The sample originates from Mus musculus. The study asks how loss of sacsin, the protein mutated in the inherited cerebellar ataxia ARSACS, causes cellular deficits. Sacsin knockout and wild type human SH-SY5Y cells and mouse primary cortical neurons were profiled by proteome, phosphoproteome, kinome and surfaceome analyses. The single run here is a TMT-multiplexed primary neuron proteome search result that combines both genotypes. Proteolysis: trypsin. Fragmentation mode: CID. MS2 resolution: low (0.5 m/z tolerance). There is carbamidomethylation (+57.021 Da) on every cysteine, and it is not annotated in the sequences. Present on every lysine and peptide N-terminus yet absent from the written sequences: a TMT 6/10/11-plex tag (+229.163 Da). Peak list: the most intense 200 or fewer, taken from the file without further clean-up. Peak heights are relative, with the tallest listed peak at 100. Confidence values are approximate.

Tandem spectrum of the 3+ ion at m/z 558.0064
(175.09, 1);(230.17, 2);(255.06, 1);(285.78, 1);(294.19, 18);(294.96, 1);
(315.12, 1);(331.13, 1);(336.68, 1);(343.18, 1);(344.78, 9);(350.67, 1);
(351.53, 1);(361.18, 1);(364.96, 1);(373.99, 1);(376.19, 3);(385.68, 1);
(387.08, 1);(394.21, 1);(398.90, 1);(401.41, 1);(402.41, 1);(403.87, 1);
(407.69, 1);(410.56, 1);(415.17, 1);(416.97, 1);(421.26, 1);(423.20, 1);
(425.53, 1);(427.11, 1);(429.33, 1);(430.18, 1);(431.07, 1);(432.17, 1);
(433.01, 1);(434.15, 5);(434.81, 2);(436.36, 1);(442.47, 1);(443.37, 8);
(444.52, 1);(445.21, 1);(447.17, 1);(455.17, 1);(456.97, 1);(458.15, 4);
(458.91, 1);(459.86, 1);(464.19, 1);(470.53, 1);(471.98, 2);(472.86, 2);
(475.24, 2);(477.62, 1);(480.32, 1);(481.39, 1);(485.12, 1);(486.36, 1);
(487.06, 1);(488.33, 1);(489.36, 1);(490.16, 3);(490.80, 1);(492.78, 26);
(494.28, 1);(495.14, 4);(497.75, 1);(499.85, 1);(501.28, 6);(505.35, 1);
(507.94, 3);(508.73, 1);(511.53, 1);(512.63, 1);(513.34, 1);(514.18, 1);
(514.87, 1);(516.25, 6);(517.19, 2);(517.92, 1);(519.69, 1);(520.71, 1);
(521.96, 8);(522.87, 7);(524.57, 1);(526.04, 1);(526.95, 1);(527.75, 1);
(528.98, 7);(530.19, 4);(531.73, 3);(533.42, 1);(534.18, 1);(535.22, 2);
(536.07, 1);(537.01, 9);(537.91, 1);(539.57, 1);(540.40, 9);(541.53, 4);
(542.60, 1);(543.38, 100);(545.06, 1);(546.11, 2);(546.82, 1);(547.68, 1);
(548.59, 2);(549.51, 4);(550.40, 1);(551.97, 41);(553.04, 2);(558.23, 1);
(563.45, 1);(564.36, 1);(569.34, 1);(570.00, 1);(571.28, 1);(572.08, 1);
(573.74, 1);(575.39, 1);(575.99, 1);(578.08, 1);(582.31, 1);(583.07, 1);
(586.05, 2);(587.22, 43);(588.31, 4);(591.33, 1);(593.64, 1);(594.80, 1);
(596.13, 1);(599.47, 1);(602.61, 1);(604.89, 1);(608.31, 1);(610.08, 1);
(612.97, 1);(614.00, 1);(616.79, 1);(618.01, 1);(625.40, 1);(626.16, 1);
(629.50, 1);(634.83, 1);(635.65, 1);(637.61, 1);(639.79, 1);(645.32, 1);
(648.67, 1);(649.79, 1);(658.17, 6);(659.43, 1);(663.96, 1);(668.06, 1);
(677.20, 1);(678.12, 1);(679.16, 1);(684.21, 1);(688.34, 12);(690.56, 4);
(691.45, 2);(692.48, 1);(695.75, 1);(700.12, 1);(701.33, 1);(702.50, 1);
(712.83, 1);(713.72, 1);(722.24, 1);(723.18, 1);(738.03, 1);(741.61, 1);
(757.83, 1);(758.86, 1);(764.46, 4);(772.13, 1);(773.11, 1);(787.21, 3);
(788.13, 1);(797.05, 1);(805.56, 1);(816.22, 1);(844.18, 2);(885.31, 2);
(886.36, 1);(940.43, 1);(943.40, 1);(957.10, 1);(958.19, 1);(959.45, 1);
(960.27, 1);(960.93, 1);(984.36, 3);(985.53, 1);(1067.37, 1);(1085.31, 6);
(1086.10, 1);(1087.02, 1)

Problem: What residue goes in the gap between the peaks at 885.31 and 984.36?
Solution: Gap: 99.05 | Match: valine (V) | Residue mass: 99.07

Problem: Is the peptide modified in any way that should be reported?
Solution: No modification to report.

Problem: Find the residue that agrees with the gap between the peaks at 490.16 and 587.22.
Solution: The gap equals 97.06 and corresponds to proline (P), which has a residue mass of 97.05.

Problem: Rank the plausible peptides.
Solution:
  LEGLATAVTPNK (99%)

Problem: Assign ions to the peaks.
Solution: 294.19: y3++, 344.78: y4++, 376.19: y1, 434.15: b7-H2O++, 490.16: y2, 492.78: b8++, 528.98: b3, 543.38: b9++, 551.97: precursor-H2O+++, 587.22: y3, 588.31: y3 iso1, 688.34: y4, 787.21: y5, 788.13: y5 iso1, 885.31: b7, 886.36: b7 iso1, 984.36: b8, 985.53: b8 iso1, 1085.31: b9

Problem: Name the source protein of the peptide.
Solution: Oxysterol-binding protein-related protein 11 (Osbpl11, Q8CI95), residues 19 to 30.

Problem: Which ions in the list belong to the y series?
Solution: y1, y2, y3, y4 and y5.